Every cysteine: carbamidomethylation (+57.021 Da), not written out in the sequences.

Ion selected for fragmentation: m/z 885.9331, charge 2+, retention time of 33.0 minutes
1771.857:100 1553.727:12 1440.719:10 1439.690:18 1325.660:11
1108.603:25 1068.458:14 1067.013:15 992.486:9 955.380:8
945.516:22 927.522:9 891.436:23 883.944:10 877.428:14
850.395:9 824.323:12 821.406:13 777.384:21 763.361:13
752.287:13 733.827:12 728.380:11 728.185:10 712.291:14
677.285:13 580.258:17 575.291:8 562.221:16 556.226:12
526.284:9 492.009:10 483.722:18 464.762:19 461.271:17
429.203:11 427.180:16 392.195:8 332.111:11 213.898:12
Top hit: MSLDDTYELKDEIAK
Probability: 99%
Mods: none | Molecular formula: C76H123N17O29S | Calculated monoisotopic mass: 1769.8393 Da | Mass error: +7.0 ppm | Bonds covered: 7 of 14 | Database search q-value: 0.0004 | Protein match: Band 7 domain-containing protein (CHLRE_16g690879v5, A0A2K3CW89) | Position in protein: 112-126 | Organism: Chlamydomonas reinhardtii | Precursor neutral mass: 1769.852 Da
Matched peaks:
1771.857:100 [?] 1553.727:12 [b(13)] 1440.719:10 [?] 1439.690:18 [y(12)] 1325.660:11 [?]
1108.603:25 [y(9)] 1068.458:14 [b(9)] 1067.013:15 [?] 992.486:9 [?] 955.380:8 [b(8)]
945.516:22 [y(8)] 927.522:9 [y(8)-18] 891.436:23 [?] 883.944:10 [?] 877.428:14 [precursor-17^2]
850.395:9 [?] 824.323:12 [?] 821.406:13 [?] 777.384:21 [?] 763.361:13 [?]
752.287:13 [?] 733.827:12 [?] 728.380:11 [?] 728.185:10 [?] 712.291:14 [b(12)-17^2]
677.285:13 [?] 580.258:17 [?] 575.291:8 [?] 562.221:16 [b(5)] 556.226:12 [?]
526.284:9 [?] 492.009:10 [?] 483.722:18 [?] 464.762:19 [y(8)-17^2] 461.271:17 [?]
429.203:11 [internal DEIA] 427.180:16 [?] 392.195:8 [?] 332.111:11 [internal DDT] 213.898:12 [?]

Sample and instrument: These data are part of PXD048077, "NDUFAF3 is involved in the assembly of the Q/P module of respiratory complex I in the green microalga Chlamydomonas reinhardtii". Organism: Chlamydomonas reinhardtii. Digestion protease: trypsin. The mass spectrometer used for acquisition was Q Exactive.